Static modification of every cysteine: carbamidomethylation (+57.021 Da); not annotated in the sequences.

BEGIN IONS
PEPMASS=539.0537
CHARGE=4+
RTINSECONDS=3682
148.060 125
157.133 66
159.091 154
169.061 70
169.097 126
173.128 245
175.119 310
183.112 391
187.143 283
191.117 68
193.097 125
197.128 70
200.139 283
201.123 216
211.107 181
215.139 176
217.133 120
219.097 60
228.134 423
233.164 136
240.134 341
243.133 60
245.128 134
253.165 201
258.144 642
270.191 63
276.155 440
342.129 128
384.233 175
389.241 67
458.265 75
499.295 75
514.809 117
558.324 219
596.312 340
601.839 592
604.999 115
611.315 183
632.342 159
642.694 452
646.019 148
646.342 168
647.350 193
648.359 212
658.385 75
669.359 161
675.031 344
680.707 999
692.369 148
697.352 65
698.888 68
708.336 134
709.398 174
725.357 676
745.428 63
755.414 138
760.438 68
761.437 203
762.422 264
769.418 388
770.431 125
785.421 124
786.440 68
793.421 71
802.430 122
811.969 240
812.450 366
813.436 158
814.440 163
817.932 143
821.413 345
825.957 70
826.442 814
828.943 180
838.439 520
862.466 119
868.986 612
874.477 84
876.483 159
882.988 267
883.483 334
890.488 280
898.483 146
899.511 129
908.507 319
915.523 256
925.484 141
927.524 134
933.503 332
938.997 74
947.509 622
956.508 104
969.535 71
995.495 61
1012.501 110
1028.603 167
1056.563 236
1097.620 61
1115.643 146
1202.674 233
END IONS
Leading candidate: INIRPDEISSIIREQIEK (secure)
Modified residues: none; Share of listed intensity explained: 40%; Backbone bonds with an ion: 13 of 17; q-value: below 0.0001; Protein match: ATP synthase subunit alpha, chloroplastic (atpA, A0T0F1); Residues: 2-19; Organism: Phaeodactylum tricornutum; Observed mass: 2152.186 Da; Order taken from the database: P5-D6, I12-R13, E14-Q15, E17-K18
Matched peaks: a2 at 200.14 | b2-NH3 at 211.11 | b2 at 228.13 | y2-H2O at 258.14 | y2 at 276.16 | PDE internal at 342.13 | NIR internal at 384.23 | y3 at 389.24 | y7++ at 458.27 | y8++ at 514.81 | y9++ at 558.32 | y10++ at 601.84 | y15+++ at 605.00 | y16+++ at 642.69 | y5 at 646.34 | y11++ at 658.39 | y17+++ at 680.71 | b6-NH3 at 692.37 | b6 at 709.40 | b13-H2O++ at 745.43 | y6-NH3 at 785.42 | b7-NH3 at 821.41 | y14++ at 828.94 | b7 at 838.44 | b15-NH3++ at 874.48 | b15++ at 882.99 | b15++ isotope at 883.48 | y7 at 915.52 | b8-H2O at 933.50 | y8 at 1028.60 | y9-H2O at 1097.62 | y9 at 1115.64 | y10 at 1202.67

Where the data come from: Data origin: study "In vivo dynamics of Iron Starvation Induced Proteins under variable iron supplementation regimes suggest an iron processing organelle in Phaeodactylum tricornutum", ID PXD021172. The sample was taken from Phaeodactylum tricornutum. Experimental condition: material: cells. The sample was digested using trypsin. Instrument = Q Exactive Plus.